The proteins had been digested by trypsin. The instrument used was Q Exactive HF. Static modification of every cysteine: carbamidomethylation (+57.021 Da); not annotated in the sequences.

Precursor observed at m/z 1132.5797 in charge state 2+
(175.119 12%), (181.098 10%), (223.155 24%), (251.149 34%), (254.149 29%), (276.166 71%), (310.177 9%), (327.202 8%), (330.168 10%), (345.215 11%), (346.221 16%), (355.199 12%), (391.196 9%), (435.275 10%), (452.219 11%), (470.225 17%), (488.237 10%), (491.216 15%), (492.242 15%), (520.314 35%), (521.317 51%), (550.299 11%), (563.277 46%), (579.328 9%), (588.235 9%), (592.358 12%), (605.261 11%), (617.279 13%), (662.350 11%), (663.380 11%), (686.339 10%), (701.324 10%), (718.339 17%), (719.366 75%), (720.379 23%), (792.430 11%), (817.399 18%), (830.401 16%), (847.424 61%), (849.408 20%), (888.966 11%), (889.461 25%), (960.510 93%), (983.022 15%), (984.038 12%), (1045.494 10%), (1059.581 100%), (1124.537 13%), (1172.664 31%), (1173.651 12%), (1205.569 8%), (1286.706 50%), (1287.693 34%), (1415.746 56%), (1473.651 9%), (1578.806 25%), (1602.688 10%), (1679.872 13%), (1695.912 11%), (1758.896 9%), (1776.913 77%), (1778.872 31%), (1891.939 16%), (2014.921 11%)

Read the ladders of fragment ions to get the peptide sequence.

The precursor ion at m/z 1132.5797 carries charge 2+, so its neutral mass is 2263.145 Da.

y series | from C-terminus | start H2O + H+ (19.018):
y1 175.119: +156.101 = R
y2 276.166: +101.047 = T
y3 391.196: +115.030 = D
y4 492.242: +101.046 = T
y5 563.277: +71.035 = A
y6 662.350: +99.073 = V
y7 719.366: +57.016 = G
y8 847.424: +128.058 = Q
y9 960.510: +113.086 = L/I
y10 1059.581: +99.071 = V
y11 1172.664: +113.083 = L/I
y12 1286.706: +114.042 = N
y13 1415.746: +129.040 = E
y14 1578.806: +163.060 = Y
y15 1679.872: +101.066 = T
y16 1776.913: +97.041 = P
y17 1891.939: +115.026 = D
Taking the last y ion from MH+ leaves 372.21 = unidentified residues

b series, N-terminal end first, starting from the mass of a proton (1.007):
b 488.237: +487.230 = unidentified residues
b 686.339: +198.102 = possibly P + T
b 849.408: +163.069 = Y
b 1205.569: +356.161 = unidentified residues

Reading, N- to C-terminus: {372.21}DPTYENLVLQGVATDTR (unresolved stretches are given as masses). Read L as L or I.

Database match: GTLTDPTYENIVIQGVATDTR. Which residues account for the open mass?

GTLT accounts for the 372.21 gap (calc. 372.201).
The whole peptide comes to 2263.133 Da, against 2263.145 measured.

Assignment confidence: 0.99
Labelled peaks: {"y1": 175.12, "b3-H2O": 254.15, "y2": 276.17, "int NIV": 327.20, "int LTD": 330.17, "b4-H2O": 355.20, "y3": 391.20, "b5-H2O": 470.23, "b5": 488.24, "int PTYE": 491.22, "y4": 492.24, "y5": 563.28, "int PTYEN": 605.26, "y6": 662.35, "b7": 686.34, "int PTYENI": 718.34, "y7": 719.37, "y8-NH3": 830.40, "y8": 847.42, "b8": 849.41, "y16²⁺": 888.97, "y9": 960.51, "y10": 1059.58, "y11": 1172.66, "b11": 1205.57, "y12": 1286.71, "y13": 1415.75, "y14": 1578.81, "y15": 1679.87, "y16-H2O": 1758.90, "y16": 1776.91, "y17": 1891.94}